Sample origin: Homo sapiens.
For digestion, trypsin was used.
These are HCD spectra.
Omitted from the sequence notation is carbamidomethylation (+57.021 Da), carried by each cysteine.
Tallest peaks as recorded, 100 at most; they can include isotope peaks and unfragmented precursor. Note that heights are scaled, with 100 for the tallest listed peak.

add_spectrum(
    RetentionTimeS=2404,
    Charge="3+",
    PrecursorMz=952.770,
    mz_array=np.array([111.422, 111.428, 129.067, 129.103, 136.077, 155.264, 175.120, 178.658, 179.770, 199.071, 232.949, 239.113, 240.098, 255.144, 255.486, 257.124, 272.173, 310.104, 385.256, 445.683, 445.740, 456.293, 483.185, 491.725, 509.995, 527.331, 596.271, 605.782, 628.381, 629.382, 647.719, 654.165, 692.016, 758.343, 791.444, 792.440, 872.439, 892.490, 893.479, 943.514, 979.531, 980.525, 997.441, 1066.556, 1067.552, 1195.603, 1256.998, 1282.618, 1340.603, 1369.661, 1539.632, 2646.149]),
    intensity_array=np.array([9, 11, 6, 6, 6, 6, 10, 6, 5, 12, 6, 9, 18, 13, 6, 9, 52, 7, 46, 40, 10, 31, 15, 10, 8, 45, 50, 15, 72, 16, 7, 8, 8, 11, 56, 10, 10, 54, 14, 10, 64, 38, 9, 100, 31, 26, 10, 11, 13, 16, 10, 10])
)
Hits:
1. QQEN(+0.98)IYSHLDEESSESSTYTAALPR: 70%
2. QQENIYSHLDEESSESSTYTAALPR as its M+1 isotope: 20%
Deamidation and a 13C precursor both add about 1 Da.
Protein: Interleukin-17 receptor D (IL17RD, Q8NFM7) | Protein positions: 325-349 | Observed mass: 2855.288 Da
Fragment ions under the best match: 136.077 [imm(Y)] | 175.120 [y1] | 239.113 [b2-H2O] | 240.098 [b2-NH3] | 255.144 [y2-NH3] | 257.124 [b2] | 272.173 [y2] | 385.256 [y3] | 456.293 [y4] | 483.185 [b4-H2O] | 527.331 [y5] | 596.271 [b5-H2O] | 628.381 [y6] | 629.382 [y6 isotope] | 791.444 [y7] | 892.490 [y8] | 979.531 [y9] | 1066.556 [y10] | 1067.552 [y10 isotope] | 1195.603 [y11] | 1282.618 [y12] | 1369.661 [y13]